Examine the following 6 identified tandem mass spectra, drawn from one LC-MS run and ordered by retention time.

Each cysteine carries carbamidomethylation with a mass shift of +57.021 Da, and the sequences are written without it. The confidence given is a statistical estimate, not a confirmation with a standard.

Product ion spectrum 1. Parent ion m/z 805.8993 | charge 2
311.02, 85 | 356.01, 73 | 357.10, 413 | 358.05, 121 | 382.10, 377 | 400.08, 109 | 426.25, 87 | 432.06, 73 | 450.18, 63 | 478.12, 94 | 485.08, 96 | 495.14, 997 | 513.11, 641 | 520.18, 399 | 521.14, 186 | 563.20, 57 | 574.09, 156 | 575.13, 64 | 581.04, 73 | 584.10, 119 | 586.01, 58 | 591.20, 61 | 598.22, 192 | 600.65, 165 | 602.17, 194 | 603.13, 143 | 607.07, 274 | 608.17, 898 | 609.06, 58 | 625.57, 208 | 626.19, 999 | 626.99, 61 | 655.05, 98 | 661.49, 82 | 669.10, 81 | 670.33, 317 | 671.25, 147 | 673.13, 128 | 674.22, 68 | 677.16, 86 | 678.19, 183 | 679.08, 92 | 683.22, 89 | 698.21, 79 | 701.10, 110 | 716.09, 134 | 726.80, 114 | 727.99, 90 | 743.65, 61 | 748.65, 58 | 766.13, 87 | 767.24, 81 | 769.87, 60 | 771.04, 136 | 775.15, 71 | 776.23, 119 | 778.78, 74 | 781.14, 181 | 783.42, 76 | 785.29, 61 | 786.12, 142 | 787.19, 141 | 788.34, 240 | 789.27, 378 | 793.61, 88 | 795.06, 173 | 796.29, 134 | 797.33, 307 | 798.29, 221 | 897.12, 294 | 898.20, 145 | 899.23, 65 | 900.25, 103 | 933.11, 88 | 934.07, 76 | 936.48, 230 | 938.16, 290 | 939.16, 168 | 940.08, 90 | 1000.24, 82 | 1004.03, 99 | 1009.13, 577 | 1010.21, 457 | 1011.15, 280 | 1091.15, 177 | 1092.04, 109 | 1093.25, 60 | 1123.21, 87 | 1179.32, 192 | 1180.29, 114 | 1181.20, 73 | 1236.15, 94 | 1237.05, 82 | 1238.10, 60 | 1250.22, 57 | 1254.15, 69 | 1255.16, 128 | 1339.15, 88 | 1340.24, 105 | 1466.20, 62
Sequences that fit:
1. TGICGIAMEASYPIK, near certain
Modified residues: only the fixed ones
Precursor error: -0.2 ppm
Neutral mass: 1609.784 Da
Fragment annotation: y3 at 357.10 | y3 13C at 358.05 | b4 at 432.06 | y4 at 520.18 | y4 13C at 521.14 | a6 at 574.09 | b6-H2O at 584.10 | b6 at 602.17 | y5 at 607.07 | b7-H2O at 655.05 | y12++ at 670.33 | b7 at 673.13 | b7 13C at 674.22 | y6 at 678.19 | y6 13C at 679.08 | y13++ at 726.80 | b8-H2O at 786.12 | b9 at 933.11 | y8 at 938.16 | y8 13C at 939.16 | y9 at 1009.13 | y9 13C at 1010.21 | b11 at 1091.15 | b11 13C at 1092.04 | y11 at 1179.32 | y11 13C at 1180.29 | b12 at 1254.15

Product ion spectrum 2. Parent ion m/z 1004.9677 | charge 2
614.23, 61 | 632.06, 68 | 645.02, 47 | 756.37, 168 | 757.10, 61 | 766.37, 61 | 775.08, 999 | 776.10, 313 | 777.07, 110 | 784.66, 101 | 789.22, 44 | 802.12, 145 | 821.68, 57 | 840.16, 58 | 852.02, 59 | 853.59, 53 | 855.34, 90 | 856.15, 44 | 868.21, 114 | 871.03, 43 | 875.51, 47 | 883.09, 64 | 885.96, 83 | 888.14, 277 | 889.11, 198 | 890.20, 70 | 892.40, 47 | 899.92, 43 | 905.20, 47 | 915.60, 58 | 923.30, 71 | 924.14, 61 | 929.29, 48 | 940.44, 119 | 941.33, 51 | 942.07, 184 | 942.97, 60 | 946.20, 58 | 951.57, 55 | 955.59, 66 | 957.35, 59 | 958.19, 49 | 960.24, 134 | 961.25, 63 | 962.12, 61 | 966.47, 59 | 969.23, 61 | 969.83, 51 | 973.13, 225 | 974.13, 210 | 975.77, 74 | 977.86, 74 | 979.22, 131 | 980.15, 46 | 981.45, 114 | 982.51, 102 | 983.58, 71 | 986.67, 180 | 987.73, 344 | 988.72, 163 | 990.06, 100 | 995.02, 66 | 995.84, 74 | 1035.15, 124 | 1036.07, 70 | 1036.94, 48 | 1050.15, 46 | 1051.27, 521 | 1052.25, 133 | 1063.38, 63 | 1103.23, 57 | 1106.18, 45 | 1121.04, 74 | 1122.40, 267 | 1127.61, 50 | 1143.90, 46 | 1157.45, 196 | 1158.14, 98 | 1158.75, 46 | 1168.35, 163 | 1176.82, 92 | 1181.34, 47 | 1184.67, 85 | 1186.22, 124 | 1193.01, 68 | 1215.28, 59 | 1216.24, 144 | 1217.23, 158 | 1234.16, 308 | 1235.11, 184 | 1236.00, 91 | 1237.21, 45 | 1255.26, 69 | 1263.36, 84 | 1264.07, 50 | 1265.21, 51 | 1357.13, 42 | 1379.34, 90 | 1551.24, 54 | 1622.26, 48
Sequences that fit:
1. CILADGDASAFLPGETESR, very likely
Modified residues: only the fixed ones
Precursor error: +0.0 ppm
Neutral mass: 2007.921 Da
Fragment annotation: y7-H2O at 757.10 | y7 at 775.08 | y7 13C at 776.10 | y17++ at 868.21 | y8 at 888.14 | y8 13C at 889.11 | y9 at 1035.15 | y9 13C at 1036.07 | b11-H2O at 1103.23 | y10 at 1106.18 | b12-H2O at 1216.24 | b12 at 1234.16 | b12 13C at 1235.11 | y13 at 1379.34

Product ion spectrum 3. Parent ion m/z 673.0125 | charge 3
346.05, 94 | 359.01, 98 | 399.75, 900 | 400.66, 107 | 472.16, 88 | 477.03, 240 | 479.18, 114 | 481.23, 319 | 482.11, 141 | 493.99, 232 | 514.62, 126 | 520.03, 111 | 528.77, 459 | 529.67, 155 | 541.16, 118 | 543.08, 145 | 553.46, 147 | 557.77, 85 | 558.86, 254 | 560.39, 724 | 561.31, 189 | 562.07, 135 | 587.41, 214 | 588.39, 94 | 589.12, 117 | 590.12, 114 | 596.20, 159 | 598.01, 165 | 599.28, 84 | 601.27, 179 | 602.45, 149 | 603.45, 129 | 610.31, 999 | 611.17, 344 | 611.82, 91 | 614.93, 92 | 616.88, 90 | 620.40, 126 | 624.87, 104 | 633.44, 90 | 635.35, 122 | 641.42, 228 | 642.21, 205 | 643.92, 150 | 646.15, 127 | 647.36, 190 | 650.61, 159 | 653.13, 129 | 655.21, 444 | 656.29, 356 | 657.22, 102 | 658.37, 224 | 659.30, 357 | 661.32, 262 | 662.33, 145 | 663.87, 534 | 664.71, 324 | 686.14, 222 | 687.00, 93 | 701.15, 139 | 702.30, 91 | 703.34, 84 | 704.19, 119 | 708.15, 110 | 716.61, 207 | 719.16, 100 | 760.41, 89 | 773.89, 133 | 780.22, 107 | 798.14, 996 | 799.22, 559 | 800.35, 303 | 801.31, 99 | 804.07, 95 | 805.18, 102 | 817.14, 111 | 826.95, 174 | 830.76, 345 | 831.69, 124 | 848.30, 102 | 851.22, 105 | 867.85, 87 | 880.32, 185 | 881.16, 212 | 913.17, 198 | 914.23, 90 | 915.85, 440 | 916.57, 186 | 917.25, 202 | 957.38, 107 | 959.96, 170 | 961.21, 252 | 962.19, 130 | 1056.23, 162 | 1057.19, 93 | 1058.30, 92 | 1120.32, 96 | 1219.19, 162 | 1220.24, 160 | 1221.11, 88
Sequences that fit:
1. VSACGLFHIAYPSAPDALK, near certain
Modified residues: only the fixed ones
Precursor error: +0.9 ppm
Neutral mass: 2016.016 Da
Fragment annotation: y8++ at 399.75 | y9++ at 481.23 | b10++ at 528.77 | b11++ at 610.31 | b12++ at 659.30 | y8 at 798.14 | y8 13C at 799.22 | y17++ at 915.85

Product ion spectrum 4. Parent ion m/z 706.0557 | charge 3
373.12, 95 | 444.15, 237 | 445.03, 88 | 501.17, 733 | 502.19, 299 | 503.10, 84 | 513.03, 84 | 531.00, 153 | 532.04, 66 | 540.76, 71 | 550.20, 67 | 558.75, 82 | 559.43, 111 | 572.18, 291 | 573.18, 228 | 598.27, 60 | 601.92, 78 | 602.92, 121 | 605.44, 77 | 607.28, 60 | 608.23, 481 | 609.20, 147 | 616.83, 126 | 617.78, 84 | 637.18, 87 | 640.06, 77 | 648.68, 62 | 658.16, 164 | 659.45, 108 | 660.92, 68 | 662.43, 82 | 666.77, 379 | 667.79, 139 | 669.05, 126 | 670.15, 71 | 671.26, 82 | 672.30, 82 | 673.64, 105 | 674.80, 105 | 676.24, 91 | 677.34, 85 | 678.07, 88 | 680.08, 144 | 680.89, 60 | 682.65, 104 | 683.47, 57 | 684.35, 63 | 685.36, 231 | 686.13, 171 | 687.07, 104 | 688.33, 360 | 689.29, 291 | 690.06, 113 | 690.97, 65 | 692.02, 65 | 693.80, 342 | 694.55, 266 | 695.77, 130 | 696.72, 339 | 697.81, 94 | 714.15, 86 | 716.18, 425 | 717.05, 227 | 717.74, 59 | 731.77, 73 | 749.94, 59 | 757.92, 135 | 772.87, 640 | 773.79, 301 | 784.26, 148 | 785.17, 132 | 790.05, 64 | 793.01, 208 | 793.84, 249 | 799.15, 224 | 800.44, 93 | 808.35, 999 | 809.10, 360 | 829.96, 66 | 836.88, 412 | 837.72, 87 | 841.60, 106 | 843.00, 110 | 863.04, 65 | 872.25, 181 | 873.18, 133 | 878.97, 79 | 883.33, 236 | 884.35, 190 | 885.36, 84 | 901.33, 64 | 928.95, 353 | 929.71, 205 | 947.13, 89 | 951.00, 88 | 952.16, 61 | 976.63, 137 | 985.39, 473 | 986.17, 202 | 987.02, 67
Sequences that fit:
1. SQDTVAGDGTTTVVVLAGALLK, near certain
Modified residues: none
Precursor error: +1.4 ppm
Neutral mass: 2115.145 Da
Fragment annotation: y3 at 373.12 | y4 at 444.15 | y4 13C at 445.03 | y5 at 501.17 | y5 13C at 502.19 | b5 at 531.00 | b5 13C at 532.04 | y6 at 572.18 | b13-H2O++ at 608.23 | b14++ at 666.77 | y7 at 685.36 | b15++ at 716.18 | y16++ at 757.92 | b16++ at 772.87 | b17++ at 808.35 | b18++ at 836.88 | y18++ at 843.00 | b19++ at 872.25 | b20++ at 928.95 | y20++ at 951.00 | b21++ at 985.39

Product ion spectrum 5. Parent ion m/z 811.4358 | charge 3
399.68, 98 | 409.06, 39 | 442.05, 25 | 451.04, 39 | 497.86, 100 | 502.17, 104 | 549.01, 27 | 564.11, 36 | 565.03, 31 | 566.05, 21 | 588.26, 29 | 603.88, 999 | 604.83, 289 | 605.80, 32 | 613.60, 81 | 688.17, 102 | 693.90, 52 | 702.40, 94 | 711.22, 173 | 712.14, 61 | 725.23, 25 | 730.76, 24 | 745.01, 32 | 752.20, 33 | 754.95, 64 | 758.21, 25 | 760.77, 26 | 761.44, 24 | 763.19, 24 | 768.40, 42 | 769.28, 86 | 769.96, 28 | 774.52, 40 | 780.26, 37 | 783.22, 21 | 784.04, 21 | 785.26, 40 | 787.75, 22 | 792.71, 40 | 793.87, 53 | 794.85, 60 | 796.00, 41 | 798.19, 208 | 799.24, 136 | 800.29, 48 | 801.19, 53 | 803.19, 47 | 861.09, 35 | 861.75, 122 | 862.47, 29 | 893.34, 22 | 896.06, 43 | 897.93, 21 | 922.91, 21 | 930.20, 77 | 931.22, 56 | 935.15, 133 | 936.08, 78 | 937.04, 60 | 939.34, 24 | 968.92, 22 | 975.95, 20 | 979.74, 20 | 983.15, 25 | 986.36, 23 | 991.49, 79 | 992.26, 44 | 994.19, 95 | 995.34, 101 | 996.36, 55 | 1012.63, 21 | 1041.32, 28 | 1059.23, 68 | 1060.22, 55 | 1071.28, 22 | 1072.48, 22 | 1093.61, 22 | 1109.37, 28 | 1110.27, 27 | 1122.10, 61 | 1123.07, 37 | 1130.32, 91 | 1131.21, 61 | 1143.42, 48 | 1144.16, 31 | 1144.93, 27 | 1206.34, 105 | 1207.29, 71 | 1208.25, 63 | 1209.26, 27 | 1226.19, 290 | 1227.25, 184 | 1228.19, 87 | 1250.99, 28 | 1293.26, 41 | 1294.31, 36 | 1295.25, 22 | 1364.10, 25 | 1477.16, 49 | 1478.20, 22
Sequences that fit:
1. GYMVLFGQSSGVPDPVPLSALAVK, near certain
Modified residues: none
Precursor error: +1.4 ppm
Neutral mass: 2431.286 Da
Fragment annotation: y8++ at 399.68 | b4 at 451.04 | y10++ at 497.86 | y12++ at 603.88 | b12++ at 613.60 | y16++ at 769.28 | y8 at 798.19 | y8 13C at 799.24 | y18++ at 861.75 | b8 at 896.06 | y19++ at 935.15 | b9 at 983.15 | y10 at 994.19 | y11 at 1109.37 | y12 at 1206.34 | y12 13C at 1207.29 | b12 at 1226.19 | b12 13C at 1227.25

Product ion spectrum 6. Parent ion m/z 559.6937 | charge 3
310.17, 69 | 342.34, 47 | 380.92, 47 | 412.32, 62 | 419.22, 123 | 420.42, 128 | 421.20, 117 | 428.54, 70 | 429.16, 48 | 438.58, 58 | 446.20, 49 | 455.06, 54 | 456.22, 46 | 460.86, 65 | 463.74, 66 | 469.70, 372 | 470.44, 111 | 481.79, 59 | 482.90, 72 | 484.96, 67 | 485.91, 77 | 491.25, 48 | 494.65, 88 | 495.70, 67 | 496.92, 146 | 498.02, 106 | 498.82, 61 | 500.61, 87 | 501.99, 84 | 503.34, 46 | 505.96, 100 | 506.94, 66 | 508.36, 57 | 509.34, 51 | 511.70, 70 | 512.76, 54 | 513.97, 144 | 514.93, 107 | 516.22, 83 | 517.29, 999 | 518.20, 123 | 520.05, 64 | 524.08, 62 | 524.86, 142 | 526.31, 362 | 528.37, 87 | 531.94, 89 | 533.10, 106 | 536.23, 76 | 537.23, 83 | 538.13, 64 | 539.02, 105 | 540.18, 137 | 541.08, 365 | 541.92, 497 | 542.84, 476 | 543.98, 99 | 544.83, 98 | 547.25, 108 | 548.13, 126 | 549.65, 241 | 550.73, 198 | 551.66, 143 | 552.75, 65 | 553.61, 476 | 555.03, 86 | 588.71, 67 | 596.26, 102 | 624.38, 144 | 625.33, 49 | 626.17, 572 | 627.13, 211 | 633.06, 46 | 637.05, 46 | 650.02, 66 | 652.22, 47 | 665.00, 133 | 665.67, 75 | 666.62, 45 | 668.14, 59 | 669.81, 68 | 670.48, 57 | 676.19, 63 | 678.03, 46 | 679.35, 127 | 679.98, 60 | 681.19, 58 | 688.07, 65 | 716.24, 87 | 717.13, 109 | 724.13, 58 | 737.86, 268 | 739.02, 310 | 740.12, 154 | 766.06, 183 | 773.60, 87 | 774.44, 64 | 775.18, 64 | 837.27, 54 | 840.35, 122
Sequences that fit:
1. LANLALAGLTLAPLVVK, near certain
Modified residues: none
Precursor error: -0.5 ppm
Neutral mass: 1676.059 Da
Fragment annotation: b9++ at 419.22 | b10++ at 469.70 | y10++ at 505.96 | b11-H2O++ at 517.29 | b11++ at 526.31 | y11++ at 541.08 | b6 at 596.26 | y6 at 626.17 | y6 13C at 627.13 | b16++ at 766.06

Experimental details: Proteolysis: trypsin. Note that fragmentation was by CID. Fragments were measured at unit resolution, so match them within 0.5 m/z.